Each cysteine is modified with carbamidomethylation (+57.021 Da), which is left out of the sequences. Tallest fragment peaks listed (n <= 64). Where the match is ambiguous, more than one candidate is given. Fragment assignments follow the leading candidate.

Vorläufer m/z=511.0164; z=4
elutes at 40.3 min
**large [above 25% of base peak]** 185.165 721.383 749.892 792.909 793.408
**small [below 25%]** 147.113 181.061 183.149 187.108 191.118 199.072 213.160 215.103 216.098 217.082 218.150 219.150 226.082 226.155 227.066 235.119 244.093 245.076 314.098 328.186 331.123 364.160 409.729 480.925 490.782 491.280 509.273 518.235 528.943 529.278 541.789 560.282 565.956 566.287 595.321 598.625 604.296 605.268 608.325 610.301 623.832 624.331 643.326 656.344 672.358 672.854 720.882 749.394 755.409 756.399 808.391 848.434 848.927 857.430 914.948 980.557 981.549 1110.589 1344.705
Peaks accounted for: [(147.113, "y1"), (185.165, "a2"), (187.108, "internal VD-CO"), (199.072, "internal Q[+0.9840]S-H2O"), (213.160, "b2"), (215.103, "internal VD"), (217.082, "internal Q[+0.9840]S"), (218.150, "y2"), (226.155, "internal PK"), (235.119, "internal PH"), (245.076, "internal DQ[+0.9840]"), (328.186, "b3"), (364.160, "internal PHE"), (480.925, "y12^3+"), (490.782, "y8^2+"), (491.280, "y8^2+ 13C"), (509.273, "y4"), (528.943, "y14^3+"), (529.278, "y14^3+ 13C"), (565.956, "b15^3+"), (566.287, "b15^3+ 13C"), (610.301, "y16^3+"), (623.832, "y10^2+"), (624.331, "y10^2+ 13C"), (643.326, "y17^3+"), (672.358, "y11^2+"), (672.854, "y11^2+ 13C"), (720.882, "y12^2+"), (721.383, "y12^2+ 13C"), (749.394, "y13^2+"), (749.892, "y13^2+ 13C"), (755.409, "y6"), (792.909, "y14^2+"), (793.408, "y14^2+ 13C"), (848.927, "y15-NH3^2+"), (857.430, "y15^2+"), (914.948, "y16^2+"), (980.557, "y8")]
Proposed peptide: LVDQ[+0.9840]SGPPHEPKFVYQAK (90%)
Calculated mass: 2040.0316 Da | Precursor error: +2.4 ppm | Intensity explained: 79% | Protein match: Double-stranded RNA-specific adenosine deaminase (ADAR, P55265) | Residues: 746-763 | Taxon: Homo sapiens

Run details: Species sampled: Homo sapiens. enzyme=trypsin. Spectra from Q Exactive, fragmentation method HCD.